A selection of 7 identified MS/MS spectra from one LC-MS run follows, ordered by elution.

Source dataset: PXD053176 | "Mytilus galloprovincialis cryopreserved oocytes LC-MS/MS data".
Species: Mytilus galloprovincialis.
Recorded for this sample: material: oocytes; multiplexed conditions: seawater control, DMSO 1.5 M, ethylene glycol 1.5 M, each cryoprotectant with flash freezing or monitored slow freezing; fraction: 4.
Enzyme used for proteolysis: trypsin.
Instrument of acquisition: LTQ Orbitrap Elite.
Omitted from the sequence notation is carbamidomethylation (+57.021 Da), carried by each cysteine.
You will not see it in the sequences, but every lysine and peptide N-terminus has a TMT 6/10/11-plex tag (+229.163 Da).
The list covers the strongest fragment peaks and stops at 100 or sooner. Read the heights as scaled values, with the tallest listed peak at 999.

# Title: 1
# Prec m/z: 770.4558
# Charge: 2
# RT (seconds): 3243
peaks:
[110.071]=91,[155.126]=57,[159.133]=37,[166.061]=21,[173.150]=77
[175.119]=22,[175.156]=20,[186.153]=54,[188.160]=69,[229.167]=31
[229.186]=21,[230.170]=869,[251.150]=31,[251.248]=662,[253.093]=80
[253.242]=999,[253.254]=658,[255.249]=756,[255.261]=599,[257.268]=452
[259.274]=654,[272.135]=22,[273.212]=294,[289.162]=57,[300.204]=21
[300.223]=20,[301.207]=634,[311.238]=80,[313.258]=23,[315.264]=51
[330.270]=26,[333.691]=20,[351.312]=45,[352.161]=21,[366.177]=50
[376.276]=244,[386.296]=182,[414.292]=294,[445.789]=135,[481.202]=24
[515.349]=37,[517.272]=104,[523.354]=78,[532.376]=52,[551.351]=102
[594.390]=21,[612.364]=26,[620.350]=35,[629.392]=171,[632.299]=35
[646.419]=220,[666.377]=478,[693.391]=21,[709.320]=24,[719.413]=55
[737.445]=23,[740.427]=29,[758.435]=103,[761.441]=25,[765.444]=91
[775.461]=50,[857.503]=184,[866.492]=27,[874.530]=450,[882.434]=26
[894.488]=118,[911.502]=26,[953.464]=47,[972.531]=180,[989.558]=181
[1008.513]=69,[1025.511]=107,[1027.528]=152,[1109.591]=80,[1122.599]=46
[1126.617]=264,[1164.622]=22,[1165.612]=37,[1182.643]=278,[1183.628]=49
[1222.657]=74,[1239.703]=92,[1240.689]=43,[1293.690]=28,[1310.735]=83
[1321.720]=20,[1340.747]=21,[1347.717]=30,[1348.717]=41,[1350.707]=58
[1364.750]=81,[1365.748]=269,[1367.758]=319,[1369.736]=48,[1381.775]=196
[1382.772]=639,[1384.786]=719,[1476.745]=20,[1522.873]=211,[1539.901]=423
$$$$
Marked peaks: 110.071 = imm H | 230.170 = intact tag | 273.212 = a1 | 301.207 = b1 | 333.691 = b4^2 | 352.161 = int(HDV) | 366.177 = int(LHD) | 376.276 = y1 | 386.296 = a2 | 414.292 = b2 | 481.202 = int(HDVE) | 515.349 = y2-NH3 | 523.354 = a3 | 532.376 = y2 | 551.351 = b3 | 620.350 = y8^2 | 629.392 = y3-NH3 | 646.419 = y3 | 666.377 = b4 | 737.445 = a5 | 758.435 = y4-NH3 | 761.441 = prec-H2O^2 | 765.444 = b5 | 775.461 = y4 | 857.503 = y5-NH3 | 866.492 = a6 | 874.530 = y5 | 894.488 = b6 | 972.531 = y6-NH3 | 989.558 = y6 | 1109.591 = y7-NH3 | 1126.617 = y7 | 1164.622 = b8 | 1239.703 = y8 | 1539.901 = prec
Peptide matches:
  ALHDVENRK (prob. 99%)

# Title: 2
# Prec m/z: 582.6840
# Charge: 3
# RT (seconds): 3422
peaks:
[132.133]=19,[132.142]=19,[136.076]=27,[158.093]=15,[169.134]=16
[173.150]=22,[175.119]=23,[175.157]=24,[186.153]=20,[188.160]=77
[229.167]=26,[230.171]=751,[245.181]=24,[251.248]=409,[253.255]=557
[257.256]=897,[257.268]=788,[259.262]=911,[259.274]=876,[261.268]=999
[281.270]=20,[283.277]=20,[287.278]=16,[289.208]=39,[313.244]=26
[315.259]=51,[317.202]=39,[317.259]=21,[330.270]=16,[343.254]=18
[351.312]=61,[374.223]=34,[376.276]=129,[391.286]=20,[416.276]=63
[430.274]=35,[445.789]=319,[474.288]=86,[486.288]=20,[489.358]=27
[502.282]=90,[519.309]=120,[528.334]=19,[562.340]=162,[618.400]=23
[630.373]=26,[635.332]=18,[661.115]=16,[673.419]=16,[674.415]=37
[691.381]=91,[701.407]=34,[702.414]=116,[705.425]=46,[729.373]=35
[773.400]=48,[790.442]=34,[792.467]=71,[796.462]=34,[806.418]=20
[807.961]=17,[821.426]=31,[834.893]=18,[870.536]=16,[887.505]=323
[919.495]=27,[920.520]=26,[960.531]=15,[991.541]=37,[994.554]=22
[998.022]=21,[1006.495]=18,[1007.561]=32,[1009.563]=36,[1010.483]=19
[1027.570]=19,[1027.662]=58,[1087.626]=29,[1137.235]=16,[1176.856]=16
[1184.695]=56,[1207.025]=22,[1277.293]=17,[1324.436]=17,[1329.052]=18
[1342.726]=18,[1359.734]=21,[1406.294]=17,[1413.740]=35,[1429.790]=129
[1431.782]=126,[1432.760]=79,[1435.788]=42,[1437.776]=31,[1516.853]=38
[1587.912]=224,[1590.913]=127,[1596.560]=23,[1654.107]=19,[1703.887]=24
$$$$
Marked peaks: 230.171 = intact tag | 289.208 = a1 | 317.202 = b1 | 374.223 = b2 | 376.276 = y1 | 430.274 = b4^2 | 474.288 = a3 | 502.282 = b3 | 528.334 = b6^2 | 562.340 = y3 | 691.381 = y4 | 887.505 = y6 | 1184.695 = b7
Peptide matches:
  SGQKPVEGEK (prob. 90%)

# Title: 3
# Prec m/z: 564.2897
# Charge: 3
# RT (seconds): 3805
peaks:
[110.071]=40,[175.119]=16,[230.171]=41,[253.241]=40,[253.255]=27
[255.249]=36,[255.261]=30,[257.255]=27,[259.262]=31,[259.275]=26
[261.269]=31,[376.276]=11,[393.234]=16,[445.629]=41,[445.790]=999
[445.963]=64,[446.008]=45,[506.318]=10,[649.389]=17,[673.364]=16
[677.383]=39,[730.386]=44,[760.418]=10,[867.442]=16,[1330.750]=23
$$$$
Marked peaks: 110.071 = imm H | 175.119 = y1 | 230.171 = intact tag | 393.234 = b1 | 506.318 = b2 | 649.389 = a4 | 673.364 = y6 | 677.383 = b4 | 730.386 = y7 | 760.418 = b5-CH4SO | 867.442 = y8
Peptide matches:
  YIGNM[Oxidation]HGNEVVGR (prob. 90%)

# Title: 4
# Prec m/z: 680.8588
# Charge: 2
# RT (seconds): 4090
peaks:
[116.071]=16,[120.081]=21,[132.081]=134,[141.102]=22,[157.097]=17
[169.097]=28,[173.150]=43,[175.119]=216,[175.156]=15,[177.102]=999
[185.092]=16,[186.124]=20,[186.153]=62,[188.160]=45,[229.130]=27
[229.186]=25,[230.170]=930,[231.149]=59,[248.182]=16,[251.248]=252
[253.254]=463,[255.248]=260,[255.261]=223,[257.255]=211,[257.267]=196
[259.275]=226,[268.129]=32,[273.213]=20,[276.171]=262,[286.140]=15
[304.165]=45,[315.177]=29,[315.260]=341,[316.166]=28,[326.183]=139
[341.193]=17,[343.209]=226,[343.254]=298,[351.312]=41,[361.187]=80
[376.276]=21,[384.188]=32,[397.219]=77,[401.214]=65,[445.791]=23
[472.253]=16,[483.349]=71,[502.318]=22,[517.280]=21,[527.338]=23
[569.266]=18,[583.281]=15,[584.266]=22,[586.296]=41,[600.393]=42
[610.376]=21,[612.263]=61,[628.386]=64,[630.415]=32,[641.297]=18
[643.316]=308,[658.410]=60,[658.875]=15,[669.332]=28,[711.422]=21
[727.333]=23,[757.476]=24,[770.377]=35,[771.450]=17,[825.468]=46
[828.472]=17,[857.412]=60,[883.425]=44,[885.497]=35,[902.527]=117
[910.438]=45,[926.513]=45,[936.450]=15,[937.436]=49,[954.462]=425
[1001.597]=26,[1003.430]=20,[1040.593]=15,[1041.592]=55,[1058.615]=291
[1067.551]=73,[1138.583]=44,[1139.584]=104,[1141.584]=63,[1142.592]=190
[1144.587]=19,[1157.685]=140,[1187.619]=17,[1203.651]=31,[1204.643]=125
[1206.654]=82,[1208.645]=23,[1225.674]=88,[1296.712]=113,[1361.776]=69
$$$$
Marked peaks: 175.119 = y1 | 229.130 = y2-NH3 | 230.170 = intact tag | 315.260 = a1 | 326.183 = y3-NH3 | 343.209 = y3 | 343.254 = b1 | 472.253 = y4 | 527.338 = b3 | 569.266 = y5-NH3 | 586.296 = y5 | 600.393 = a4 | 610.376 = b4-H2O | 628.386 = b4 | 669.332 = y6-CH4SO | 711.422 = b5-CH4SO | 770.377 = y7-CH4SO | 825.468 = b6-CH4SO | 857.412 = y8-CH4SO | 954.462 = y9-CH4SO
Peptide matches:
  LPSTM[Oxidation]NEPAR (prob. 90%)

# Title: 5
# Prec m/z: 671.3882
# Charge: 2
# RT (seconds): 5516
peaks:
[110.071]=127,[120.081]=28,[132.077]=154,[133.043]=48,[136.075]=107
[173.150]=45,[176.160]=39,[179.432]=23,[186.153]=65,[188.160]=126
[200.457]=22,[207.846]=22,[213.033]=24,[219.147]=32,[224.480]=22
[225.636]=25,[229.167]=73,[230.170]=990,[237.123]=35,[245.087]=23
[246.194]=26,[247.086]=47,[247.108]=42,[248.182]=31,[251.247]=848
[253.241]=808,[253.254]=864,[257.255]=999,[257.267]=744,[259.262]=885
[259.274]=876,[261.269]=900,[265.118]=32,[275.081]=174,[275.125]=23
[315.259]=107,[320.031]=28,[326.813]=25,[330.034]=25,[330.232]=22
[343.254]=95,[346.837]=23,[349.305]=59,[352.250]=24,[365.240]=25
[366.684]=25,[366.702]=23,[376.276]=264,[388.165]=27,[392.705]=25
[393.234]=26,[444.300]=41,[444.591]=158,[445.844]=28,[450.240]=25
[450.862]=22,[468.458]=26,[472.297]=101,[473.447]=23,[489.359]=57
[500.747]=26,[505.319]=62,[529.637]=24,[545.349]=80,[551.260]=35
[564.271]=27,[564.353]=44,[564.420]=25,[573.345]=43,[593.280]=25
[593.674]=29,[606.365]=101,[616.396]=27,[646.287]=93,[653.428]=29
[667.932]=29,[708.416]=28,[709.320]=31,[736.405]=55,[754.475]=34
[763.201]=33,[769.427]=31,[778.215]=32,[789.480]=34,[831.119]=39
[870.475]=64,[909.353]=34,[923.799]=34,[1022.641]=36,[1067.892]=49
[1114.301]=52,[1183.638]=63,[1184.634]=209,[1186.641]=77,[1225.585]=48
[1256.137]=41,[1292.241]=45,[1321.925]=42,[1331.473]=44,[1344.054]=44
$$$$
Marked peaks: 136.075 = imm Y | 230.170 = intact tag | 315.259 = a1 | 343.254 = b1 | 376.276 = y1 | 444.300 = a2 | 472.297 = b2 | 505.319 = y2 | 545.349 = a3 | 573.345 = b3 | 606.365 = y3 | 708.416 = a4 | 736.405 = b4 | 769.427 = y4 | 870.475 = y5
Peptide matches:
  LETYTEK (prob. 90%)

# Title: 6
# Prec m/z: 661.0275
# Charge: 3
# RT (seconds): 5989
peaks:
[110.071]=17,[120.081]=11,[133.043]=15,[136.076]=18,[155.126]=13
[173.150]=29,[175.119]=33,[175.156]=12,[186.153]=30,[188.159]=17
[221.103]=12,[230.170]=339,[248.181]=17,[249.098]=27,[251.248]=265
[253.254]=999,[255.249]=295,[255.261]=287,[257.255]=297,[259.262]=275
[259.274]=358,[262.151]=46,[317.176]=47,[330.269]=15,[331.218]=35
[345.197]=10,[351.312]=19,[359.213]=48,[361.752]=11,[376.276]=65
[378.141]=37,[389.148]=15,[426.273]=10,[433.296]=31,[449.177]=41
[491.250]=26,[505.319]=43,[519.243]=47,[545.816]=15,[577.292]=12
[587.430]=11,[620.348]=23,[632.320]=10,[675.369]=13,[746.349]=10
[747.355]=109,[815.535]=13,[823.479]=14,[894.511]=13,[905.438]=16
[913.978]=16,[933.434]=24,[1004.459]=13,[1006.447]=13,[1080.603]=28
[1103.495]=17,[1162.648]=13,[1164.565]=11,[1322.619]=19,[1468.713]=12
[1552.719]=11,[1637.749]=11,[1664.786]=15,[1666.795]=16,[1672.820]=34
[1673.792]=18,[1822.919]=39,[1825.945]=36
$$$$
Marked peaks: 133.043 = imm C(cam) | 230.170 = intact tag | 331.218 = a1 | 359.213 = b1 | 376.276 = y1 | 491.250 = a2 | 505.319 = y2 | 519.243 = b2 | 620.348 = y3 | 747.355 = b4 | 905.438 = a5 | 933.434 = b5
Peptide matches:
  ECIDWAKDEK (prob. 90%)

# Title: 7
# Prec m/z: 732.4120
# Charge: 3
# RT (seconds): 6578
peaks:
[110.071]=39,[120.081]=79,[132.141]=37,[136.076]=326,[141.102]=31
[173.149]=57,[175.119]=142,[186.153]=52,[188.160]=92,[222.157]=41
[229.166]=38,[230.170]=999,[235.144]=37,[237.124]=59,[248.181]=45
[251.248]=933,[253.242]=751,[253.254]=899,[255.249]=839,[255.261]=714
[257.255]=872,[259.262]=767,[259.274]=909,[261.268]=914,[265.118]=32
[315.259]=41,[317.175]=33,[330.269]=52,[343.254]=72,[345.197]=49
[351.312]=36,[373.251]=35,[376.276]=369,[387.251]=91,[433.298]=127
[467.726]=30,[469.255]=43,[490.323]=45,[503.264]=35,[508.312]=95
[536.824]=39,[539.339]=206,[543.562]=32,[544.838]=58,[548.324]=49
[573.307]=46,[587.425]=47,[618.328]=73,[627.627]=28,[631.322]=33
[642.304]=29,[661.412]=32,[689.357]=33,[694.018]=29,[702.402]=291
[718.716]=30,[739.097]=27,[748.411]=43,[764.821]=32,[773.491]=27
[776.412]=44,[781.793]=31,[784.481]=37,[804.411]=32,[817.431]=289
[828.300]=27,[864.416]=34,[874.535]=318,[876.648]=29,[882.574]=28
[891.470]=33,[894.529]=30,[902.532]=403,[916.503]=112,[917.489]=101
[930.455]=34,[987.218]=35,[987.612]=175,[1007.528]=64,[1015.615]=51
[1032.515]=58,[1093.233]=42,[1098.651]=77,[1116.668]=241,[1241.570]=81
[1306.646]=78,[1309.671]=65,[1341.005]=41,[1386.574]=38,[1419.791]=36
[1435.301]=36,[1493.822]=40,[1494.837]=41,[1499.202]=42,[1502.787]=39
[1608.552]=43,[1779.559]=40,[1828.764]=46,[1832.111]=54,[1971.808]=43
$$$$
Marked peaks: 136.076 = imm Y | 230.170 = intact tag | 376.276 = y1 | 387.251 = b3^2 | 508.312 = b5^2 | 539.339 = y2 | 587.425 = b1 | 702.402 = y3 | 773.491 = b3 | 817.431 = y4 | 874.535 = a4 | 902.532 = b4 | 916.503 = y5 | 1015.615 = b5 | 1098.651 = b6-H2O | 1116.668 = b6 | 1493.822 = b9 | 1494.837 = b9+i
Peptide matches:
  KGEEITYVDYYK (prob. 99%)